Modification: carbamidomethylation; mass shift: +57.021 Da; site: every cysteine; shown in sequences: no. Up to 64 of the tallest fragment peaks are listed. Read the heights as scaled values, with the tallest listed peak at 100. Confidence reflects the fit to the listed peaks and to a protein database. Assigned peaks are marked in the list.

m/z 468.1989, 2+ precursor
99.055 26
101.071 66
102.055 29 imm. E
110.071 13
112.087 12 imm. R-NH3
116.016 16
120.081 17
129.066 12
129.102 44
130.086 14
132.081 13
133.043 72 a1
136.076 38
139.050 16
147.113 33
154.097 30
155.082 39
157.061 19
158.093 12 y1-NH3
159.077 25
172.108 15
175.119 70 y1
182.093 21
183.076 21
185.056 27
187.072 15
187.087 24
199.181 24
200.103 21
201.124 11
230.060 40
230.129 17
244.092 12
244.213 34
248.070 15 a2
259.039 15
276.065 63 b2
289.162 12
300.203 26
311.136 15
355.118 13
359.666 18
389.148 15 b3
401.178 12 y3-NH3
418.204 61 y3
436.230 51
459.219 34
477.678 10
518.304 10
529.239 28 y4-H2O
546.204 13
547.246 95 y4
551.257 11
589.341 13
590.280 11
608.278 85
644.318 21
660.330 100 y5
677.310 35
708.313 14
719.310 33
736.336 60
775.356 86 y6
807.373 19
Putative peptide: CDLENER (confidence 99%)
Modifications: only the fixed ones
Formula: C35H58N12O16S
Calculated monoisotopic mass: 934.3814 Da
Share of listed intensity explained: 35%
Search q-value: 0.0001
Neutral mass: 934.383 Da
Residues the ladder does not order: N5-E6
Likely interfering peptide: QAQGDFNR [z=2] - 200.103 b2; 289.162 y2; 436.230 y3; 551.257 y4; 608.278 y5; 736.336 y6; 807.373 y7

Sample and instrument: The sample material stems from Entamoeba histolytica HM-1:IMSS. Sample conditions: strain: HM-1:IMSS; material: trophozoites; genotype: empty vector (pEhEx-HA mock); treatment: DSP crosslinking; medium: BIS medium; extract: anti-HA co-immunoprecipitation eluate. Proteins were proteolysed with trypsin. Data were collected on Orbitrap Fusion Lumos.